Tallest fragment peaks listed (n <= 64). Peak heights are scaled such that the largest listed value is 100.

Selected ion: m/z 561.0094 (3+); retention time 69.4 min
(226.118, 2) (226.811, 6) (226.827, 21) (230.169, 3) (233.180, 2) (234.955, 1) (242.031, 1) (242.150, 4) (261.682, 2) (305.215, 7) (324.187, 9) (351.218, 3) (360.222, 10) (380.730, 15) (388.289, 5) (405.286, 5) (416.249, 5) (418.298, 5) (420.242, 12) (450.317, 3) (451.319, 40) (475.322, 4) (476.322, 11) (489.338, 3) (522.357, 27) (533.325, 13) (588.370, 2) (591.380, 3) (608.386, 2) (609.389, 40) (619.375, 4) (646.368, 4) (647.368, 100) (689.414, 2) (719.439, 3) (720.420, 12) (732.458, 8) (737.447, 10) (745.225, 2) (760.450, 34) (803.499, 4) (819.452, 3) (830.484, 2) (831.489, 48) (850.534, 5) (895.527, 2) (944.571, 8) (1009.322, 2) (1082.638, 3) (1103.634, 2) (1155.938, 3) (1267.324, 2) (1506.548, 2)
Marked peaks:
y1 +K(tmtpro) 451.319
y2 +A 522.357
y2(2+) 261.682
y3 +S 609.389
y4 +Q 737.447
y5 +L 850.534
b1 +(tmtpro)-D 420.242
b2 +L 533.325
b3 +N 647.368
b4 +L 760.450
b5 +A 831.489
b6 +L 944.571
y3-H2O 591.380
y4-H2O 719.439
y4-NH3 720.420
y4-H2O(2+) 360.222
a3 619.375
a4 732.458
a5 803.499
int(LQ) 242.150
intact tag 305.215
Peptide: (tmtpro)-DLNLALQSAK(tmtpro) - 0.99
PTMs: a TMTpro tag on the N-terminus and a TMTpro tag on K10; Formula: C62[13C]14H131N15[15N]4O22; Calculated monoisotopic mass: 1680.0067 Da; Matched intensity: 74%; Observed mass: 1680.006 Da; Order not fixed by the main ion series: none

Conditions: The enzyme used for digestion was trypsin. For these measurements the instrument was Orbitrap Fusion Lumos.